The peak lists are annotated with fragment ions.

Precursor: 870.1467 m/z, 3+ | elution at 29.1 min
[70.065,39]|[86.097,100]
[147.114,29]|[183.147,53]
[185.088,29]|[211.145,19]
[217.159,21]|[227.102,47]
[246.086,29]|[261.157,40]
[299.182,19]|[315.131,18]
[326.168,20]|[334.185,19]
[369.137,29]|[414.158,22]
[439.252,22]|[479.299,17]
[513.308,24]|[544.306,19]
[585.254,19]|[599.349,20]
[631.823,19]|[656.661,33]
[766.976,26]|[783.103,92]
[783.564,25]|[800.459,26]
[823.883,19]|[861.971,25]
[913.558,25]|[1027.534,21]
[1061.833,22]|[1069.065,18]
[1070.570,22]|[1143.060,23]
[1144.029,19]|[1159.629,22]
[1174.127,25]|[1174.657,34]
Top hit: not identified
Neutral mass: 2607.418 Da

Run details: Proteolysis was carried out with trypsin. Fragmentation | CID.